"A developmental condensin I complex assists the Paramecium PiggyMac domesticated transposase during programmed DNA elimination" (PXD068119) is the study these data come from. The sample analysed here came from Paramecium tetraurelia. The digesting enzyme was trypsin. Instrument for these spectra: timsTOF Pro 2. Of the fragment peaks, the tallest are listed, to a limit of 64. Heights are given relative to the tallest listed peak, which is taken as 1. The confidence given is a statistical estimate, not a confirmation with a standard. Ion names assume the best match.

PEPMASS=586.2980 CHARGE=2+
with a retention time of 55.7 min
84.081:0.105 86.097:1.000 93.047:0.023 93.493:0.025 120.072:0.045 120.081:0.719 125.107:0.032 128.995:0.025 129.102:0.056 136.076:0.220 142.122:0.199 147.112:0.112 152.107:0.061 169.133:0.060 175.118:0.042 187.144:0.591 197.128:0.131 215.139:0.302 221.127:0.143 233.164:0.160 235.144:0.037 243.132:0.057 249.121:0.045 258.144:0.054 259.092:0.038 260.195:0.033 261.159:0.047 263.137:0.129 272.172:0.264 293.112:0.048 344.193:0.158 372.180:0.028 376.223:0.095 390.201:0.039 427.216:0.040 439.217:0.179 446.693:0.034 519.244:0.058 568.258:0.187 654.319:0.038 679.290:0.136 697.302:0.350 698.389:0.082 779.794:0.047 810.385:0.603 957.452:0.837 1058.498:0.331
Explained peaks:
- y1, 147.112
- y3, 439.217
- y4, 568.258
- y5, 697.302
- y6, 810.385
- y7, 957.452
- y8, 1058.498
- b2, 215.139
- y1-H2O, 129.102
- y2-H2O, 258.144
- y5-H2O, 679.290
- b2-H2O, 197.128
- b3-H2O, 344.193
- a2, 187.144
- int. TF-CO, 221.127
- int. FL-CO, 233.164
- int. LE, 243.132
- int. TF, 249.121
- int. EE, 259.092
- int. FL, 261.159
- int. EY, 293.112
- int. FLE, 390.201
- int. FLEE, 519.244
- immonium K-NH3, 84.081
- immonium L/I, 86.097
- immonium F, 120.081
- immonium Y, 136.076
Possible peptides:
1. LTFLEEYEK, probability 99%
Elemental formula: C55H82N10O18
Precursor mass error: +0.5 ppm
Protein match: SWIRM domain-containing protein (GSPATT00006560001, A0C5J4)
Position in protein: 580-588